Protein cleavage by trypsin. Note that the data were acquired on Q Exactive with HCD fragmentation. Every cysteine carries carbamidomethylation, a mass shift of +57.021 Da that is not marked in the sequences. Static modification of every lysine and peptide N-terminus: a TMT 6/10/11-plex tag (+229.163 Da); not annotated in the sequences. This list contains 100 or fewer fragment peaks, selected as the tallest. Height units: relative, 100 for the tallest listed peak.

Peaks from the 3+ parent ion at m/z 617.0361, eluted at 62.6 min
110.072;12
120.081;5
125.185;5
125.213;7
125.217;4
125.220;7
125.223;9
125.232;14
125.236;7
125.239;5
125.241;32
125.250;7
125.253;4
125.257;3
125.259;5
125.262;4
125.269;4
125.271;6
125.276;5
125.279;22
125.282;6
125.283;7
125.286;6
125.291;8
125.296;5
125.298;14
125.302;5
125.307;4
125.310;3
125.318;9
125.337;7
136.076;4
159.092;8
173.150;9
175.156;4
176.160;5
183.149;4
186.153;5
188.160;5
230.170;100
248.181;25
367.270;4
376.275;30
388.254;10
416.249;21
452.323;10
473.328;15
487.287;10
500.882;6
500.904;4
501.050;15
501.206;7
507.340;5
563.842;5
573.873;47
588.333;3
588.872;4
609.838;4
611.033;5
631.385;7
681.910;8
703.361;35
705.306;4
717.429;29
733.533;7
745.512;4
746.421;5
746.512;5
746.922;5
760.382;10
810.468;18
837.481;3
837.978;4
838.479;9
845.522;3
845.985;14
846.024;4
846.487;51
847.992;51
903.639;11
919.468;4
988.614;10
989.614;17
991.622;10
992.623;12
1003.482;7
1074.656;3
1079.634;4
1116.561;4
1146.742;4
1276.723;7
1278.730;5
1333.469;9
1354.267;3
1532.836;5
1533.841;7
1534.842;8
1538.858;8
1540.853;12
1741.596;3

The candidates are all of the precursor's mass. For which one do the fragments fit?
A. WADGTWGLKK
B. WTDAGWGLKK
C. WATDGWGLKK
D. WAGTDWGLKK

The answer is WATDGWGLKK, option C. Match counts for b and y ions: 12 for A, 13 for B, 17 for C and 12 for D.

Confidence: very strong
Fragment ions:
376.275,y1
733.533,y2
367.270,y2^2
903.639,y4
452.323,y4^2
1146.742,y6
573.873,y6^2
631.385,y7^2
681.910,y8^2
717.429,y9^2
416.249,b1
487.287,b2
588.333,b3
703.361,b4
760.382,b5
1003.482,b7
1116.561,b8
388.254,a1
611.033,precursor-18^3
159.092,W immonium
230.170,whole tag